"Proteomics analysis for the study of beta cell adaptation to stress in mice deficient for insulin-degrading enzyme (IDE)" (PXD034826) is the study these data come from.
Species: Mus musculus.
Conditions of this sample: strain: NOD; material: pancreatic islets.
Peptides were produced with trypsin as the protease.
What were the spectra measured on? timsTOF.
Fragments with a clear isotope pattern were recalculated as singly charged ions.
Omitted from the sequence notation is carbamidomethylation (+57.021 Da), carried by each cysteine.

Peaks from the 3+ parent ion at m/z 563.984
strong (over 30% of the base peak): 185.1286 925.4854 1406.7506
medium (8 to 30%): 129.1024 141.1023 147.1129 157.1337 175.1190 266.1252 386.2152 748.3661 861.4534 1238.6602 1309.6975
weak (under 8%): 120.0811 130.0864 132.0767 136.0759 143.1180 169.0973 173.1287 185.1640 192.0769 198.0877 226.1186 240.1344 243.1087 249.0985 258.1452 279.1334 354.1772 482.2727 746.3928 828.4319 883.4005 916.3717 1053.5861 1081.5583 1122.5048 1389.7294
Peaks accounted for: 175.1190 = y1, 386.2152 = y3, 828.4319 = y7, 925.4854 = y8, 1053.5861 = y9, 1238.6602 = y11, 1309.6975 = y12, 1406.7506 = y13, 185.1286 = b2, 1389.7294 = y13-NH3, 157.1337 = a2, 141.1023 = int PA-CO, 169.0973 = int PA, 226.1186 = int PAG, 354.1772 = int PAGQ, 482.2727 = int PAGQK
First choice: LAVPAGQKPENAKPNR
Estimated confidence: confident, 99%
Mods: none; Bond coverage: 9 of 15; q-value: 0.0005; Species: Mus musculus; Observed mass: 1688.930 Da; Order not fixed by the main ion series: L1-A2, G6-Q7, E10-K13, P14-N15